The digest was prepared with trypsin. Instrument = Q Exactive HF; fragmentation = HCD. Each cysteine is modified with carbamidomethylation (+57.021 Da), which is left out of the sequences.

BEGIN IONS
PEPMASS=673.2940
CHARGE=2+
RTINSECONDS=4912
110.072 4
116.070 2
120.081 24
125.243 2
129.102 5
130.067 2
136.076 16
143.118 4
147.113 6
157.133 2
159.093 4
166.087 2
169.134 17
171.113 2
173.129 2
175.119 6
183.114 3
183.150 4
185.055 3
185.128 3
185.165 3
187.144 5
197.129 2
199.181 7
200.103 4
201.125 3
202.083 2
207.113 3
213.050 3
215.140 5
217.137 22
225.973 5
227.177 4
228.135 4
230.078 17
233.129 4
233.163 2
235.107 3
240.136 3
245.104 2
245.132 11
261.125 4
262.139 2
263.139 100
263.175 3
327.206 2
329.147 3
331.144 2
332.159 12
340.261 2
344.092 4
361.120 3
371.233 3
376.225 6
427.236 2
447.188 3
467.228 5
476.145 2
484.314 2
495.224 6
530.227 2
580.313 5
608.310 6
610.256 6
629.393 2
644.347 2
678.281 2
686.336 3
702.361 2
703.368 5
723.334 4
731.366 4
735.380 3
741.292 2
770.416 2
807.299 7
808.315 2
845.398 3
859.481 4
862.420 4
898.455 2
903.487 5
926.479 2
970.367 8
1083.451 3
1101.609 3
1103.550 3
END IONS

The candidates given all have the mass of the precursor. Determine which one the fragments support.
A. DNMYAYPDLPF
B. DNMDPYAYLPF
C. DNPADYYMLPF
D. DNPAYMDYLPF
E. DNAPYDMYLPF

Answer: B
Matched b and y ion counts: 7 for A, 9 for B, 6 for C, 7 for D and 7 for E.

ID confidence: 0.99
What each peak is: immonium F = 120.081 | immonium Y = 136.076 | y1 = 166.087 | a2 = 202.083 | int(YA-CO) = 207.113 | b2-NH3 = 213.050 | b2 = 230.078 | int(PY-CO) = 233.129 | int(YA) = 235.107 | int(PY) = 261.125 | y2 = 263.139 | int(PYA) = 332.159 | b3-NH3 = 344.092 | b3 = 361.120 | y3 = 376.225 | int(DPYA) = 447.188 | b4 = 476.145 | int(PYAY) = 495.224 | int(PYAYL) = 608.310 | b7 = 807.299 | b8 = 970.367 | b9 = 1083.451